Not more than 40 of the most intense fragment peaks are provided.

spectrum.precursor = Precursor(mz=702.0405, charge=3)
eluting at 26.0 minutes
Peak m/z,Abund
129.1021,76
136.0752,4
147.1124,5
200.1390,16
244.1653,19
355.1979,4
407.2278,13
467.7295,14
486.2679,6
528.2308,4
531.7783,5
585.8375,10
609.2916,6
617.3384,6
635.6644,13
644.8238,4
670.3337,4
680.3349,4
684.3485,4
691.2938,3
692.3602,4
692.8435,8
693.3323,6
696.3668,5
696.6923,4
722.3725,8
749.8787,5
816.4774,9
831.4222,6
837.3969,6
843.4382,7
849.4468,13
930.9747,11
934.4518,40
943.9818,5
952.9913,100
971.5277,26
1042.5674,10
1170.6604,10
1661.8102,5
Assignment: AKPYRSLPEKPDISDYPK
Est. probability: 99%
Modifications: none
Molecular formula: C96H150N24O29
Calculated monoisotopic mass: 2103.1001 Da
Precursor error: -0.2 ppm
Matched intensity: 83%
Observed mass: 2103.100 Da
Fragment matches: y1 (147.1124), y2 (244.1653), y3 (407.2278), y5 (609.2916), y6 (722.3725), y7 (837.3969), y8 (934.4518), y8 2+ (467.7295), y9 2+ (531.7783), y11 2+ (644.8238), y16 2+ (952.9913), y16 3+ (635.6644), b2 (200.1390), b7 (816.4774), b9 (1042.5674), b10 (1170.6604), b10 2+ (585.8375), b15 2+ (849.4468), b16 2+ (930.9747), y1-H2O (129.1021), y12-H2O 2+ (692.3602), y16-H2O 2+ (943.9818), precursor-NH3 3+ (696.3668), int PEK (355.1979), int PDISD (528.2308), int PYRSL (617.3384), int PDISDY (691.2938), immonium Y (136.0752)

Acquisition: The method of fragmentation was HCD. The sample consists of synthetic peptides.